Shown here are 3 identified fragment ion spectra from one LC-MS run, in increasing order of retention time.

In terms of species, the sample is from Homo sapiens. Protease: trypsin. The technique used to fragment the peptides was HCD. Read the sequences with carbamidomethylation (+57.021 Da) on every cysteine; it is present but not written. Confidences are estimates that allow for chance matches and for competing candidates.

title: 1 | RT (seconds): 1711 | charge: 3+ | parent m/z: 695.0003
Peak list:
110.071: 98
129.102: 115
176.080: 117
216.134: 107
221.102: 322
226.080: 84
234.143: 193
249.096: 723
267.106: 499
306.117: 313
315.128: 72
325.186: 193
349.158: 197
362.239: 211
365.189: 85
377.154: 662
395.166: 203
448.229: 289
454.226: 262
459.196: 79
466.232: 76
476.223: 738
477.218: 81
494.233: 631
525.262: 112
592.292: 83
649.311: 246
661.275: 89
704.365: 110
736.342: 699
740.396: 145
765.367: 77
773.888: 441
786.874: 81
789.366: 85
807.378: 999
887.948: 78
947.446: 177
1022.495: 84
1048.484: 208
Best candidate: EHGAVPLNEATR(cit)ASGDDKSK (prob. 85%) or EHGAVPLN(deam)EATRASGDDKSK (prob. 10%)
Too few site-determining ions to place the modification firmly.
Mass error: -9.0 ppm
Organism: Homo sapiens
Residues whose order the peaks leave open: E1-H2, G3-A4, P6-L7, N8-E9, A10-R12, S19-K20
Peak assignments for the leading candidate: 807.378 (y8), 476.223 (b5-18), 249.096 (b2-18), 736.342 (y7), 377.154 (b4-18), 494.233 (b5), 267.106 (b2), 306.117 (b3-18), 454.226 (int. PLNE), 649.311 (y6), 362.239 (y3), 1048.484 (y10-17), 395.166 (b4), 234.143 (y2), 325.186 (int. PLN), 947.446 (b9), 129.102 (y1-18), 525.262 (int. PLNEA), 704.365 (b7), 216.134 (y2-18), 110.071 (imm. H), 789.366 (y8-18), 365.189 (int. HGAV), 592.292 (y5), 786.874 (y15-17^2+), 315.128 (int. NEA)

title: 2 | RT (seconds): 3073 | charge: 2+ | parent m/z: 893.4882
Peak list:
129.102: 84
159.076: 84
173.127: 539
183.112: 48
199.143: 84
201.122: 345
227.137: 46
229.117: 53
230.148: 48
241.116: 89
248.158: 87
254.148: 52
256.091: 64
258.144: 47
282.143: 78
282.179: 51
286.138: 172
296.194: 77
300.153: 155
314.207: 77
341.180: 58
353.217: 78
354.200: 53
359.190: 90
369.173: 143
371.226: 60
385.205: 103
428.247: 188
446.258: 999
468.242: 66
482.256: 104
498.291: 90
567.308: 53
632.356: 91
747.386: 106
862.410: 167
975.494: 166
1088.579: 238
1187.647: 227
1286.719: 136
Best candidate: SILN(deam)AVVLIDDSVPTTK (prob. 98%)
Mass error: -8.6 ppm
Organism: Homo sapiens
Residues whose order the peaks leave open: S1-I2, N4-A5, S12-V13, P14-T15, T16-K17
Peak assignments: 446.258 (y4), 173.127 (a2), 201.122 (b2), 1088.579 (y10), 1187.647 (y11), 428.247 (y4-18), 286.138 (int. N(deam)AV), 862.410 (y8), 975.494 (y9), 300.153 (int. LN(deam)A), 1286.719 (y12), 747.386 (y7), 482.256 (b5-18), 385.205 (int. N(deam)AVV), 632.356 (y6), 248.158 (y2), 199.143 (int. VV), 129.102 (y1-18), 314.207 (b3), 296.194 (b3-18), 229.117 (int. LN(deam)), 183.112 (b2-18), 230.148 (y2-18)

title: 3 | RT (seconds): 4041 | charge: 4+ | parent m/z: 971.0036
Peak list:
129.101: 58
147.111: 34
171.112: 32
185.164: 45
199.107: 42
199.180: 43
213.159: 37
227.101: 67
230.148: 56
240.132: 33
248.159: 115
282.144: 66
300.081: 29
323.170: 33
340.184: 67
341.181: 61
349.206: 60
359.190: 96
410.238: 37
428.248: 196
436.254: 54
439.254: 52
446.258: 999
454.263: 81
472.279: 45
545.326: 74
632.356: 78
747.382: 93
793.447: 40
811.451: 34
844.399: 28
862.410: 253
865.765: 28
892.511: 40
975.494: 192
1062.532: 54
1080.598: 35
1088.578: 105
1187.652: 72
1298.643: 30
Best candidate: LGSLTPEIVSTPSSPEEEDKSILNAVVLIDDSVPTTK (prob. 90%)
Mass error: -6.2 ppm
Organism: Homo sapiens
Residues whose order the peaks leave open: L1-G2, S3-I8, V9-V26
Peak assignments: 446.258 (y4), 862.410 (y8), 428.248 (y4-18), 975.494 (y9), 248.159 (y2), 1088.578 (y10), 359.190 (int. GSLT), 747.382 (y7), 454.263 (b5-18), 632.356 (y6), 545.326 (y5), 1187.652 (y11), 227.101 (int. PE), 340.184 (int. PEI), 349.206 (y3), 129.101 (y1-18), 230.148 (a3), 439.254 (int. PEIV), 185.164 (int. IV-28), 199.107 (int. TP), 892.511 (b9-18), 793.447 (b8-18), 213.159 (int. IV), 147.111 (y1), 811.451 (b8), 240.132 (b3-18), 171.112 (b2), 844.399 (y8-18)